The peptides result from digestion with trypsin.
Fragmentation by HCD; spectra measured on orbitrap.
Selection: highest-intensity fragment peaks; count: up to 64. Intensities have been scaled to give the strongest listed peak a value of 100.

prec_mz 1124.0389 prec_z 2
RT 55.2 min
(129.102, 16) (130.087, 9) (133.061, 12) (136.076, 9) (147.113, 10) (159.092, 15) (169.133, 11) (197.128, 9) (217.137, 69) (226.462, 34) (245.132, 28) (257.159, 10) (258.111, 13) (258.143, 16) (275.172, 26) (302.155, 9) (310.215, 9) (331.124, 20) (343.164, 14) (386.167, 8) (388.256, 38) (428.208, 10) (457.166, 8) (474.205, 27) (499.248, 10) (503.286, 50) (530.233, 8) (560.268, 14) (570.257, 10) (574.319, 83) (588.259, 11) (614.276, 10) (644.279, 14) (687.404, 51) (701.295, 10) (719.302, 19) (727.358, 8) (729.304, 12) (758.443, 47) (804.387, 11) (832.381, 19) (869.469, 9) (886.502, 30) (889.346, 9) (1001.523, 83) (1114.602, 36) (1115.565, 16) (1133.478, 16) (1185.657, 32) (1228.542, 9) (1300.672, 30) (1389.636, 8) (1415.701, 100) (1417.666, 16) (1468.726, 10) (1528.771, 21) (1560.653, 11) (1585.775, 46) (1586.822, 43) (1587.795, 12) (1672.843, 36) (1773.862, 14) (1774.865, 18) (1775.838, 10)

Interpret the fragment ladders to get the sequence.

Charge 2+ and m/z 1124.0389 put the neutral mass of the precursor at 2246.063 Da.

y series, read from the C-terminus, starting from water plus a proton (19.018):
y1 147.113: +128.095 = K
y2 275.172: +128.059 = Q
y3 388.256: +113.084 = L/I
y4 503.286: +115.030 = D
y5 574.319: +71.033 = A
y6 687.404: +113.085 = L/I
y7 758.443: +71.039 = A
y8 886.502: +128.059 = Q
y9 1001.523: +115.021 = D
y10 1114.602: +113.079 = L/I
y11 1185.657: +71.055 = A
y12 1300.672: +115.015 = D
y13 1415.701: +115.029 = D
y14 1528.771: +113.070 = L/I
y15 1585.775: +57.004 = G
y17 1773.862: +188.087 = a gap consistent with S + T
Gap between the last y ion and the whole peptide (MH+): 473.21 = a gap (residues unknown)

b ions, from the N-terminus, starting at a proton (1.007):
b2 245.132: +244.125 = a gap consistent with F + P, or L/I + M
b3 302.155: +57.023 = G
b5 474.205: +172.050 = a gap consistent with D + G
b(n) 719.302: +245.097 = a gap consistent with M + N
b(n) 832.381: +113.079 = L/I
b(n) 1133.478: +301.097 = a gap consistent with D + W

So far the sequence reads [gap 244.125]G[gap 172.050][gap 188.087]GLDDALDQALADLQK, with masses in place of the unread parts. L is written for L/I.

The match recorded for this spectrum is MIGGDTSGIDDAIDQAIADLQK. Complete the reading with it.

- MI: calculated 244.125, observed 244.125
- GD: calculated 172.048, observed 172.050
- TS: calculated 188.080, observed 188.087
Total: 2246.074 Da calculated, 2246.063 Da from the precursor.

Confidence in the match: 0.99
Labelled peaks: [(1415.701, "y13"), (1001.523, "y9"), (574.319, "y5"), (217.137, "a2"), (687.404, "y6"), (503.286, "y4"), (758.443, "y7"), (1585.775, "y15"), (388.256, "y3"), (1114.602, "y10"), (1672.843, "y16"), (1185.657, "y11"), (886.502, "y8"), (1300.672, "y12"), (245.132, "b2"), (474.205, "b5"), (275.172, "y2"), (1528.771, "y14"), (331.124, "internal GGDT"), (719.302, "b8"), (832.381, "b9"), (1774.865, "y17 M+1"), (129.102, "y1-H2O"), (1133.478, "b12"), (258.143, "y2-NH3"), (1773.862, "y17"), (343.164, "internal IGGD"), (644.279, "b7-H2O"), (804.387, "a9"), (1560.653, "b16"), (701.295, "b8-H2O"), (147.113, "y1"), (257.159, "y2-H2O"), (130.087, "y1-NH3"), (869.469, "y8-NH3"), (1228.542, "b13-H2O"), (302.155, "b3")]